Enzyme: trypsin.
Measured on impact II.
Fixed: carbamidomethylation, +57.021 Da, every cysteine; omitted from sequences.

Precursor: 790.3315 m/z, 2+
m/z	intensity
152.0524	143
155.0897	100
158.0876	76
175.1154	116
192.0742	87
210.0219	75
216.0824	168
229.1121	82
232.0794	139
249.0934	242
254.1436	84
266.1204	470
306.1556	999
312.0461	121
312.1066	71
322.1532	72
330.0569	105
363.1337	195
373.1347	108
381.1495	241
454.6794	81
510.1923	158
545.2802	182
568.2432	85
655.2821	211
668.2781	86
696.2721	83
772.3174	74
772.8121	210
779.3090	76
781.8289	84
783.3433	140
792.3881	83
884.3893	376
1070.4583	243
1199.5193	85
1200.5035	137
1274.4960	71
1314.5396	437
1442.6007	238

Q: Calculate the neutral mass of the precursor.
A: A neutral mass of 1578.648 Da follows from (m/z − 1.00728) × 2.

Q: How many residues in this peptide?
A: A total of 12 residues.

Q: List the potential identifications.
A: HQDEWTQSFDMR
P(correct): 0.99

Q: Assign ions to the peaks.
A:
- y2, 306.1556
- b2, 266.1204
- y10, 1314.5396
- y7, 884.3893
- y8, 1070.4583
- b2-17, 249.0934
- b3, 381.1495
- y11, 1442.6007
- y5, 655.2821
- b4, 510.1923
- y6, 783.3433
- internal-QDE, 373.1347
- a5, 668.2781
- y9, 1199.5193
- prec-17^2+, 781.8289
- b5, 696.2721
- b7-17^2+, 454.6794
- b6-18, 779.3090
- b10, 1274.4960

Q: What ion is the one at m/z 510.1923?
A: The peak at m/z 510.1923 belongs to b4, i.e. the first 4 residues (HQDE), charge 1+.

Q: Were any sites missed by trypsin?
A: Missed cleavages: none.

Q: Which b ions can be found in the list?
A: b2, b3, b4, b5 and b10.

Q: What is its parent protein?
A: Major capsid protein (gp32, A9J7B7), residues 100 to 111.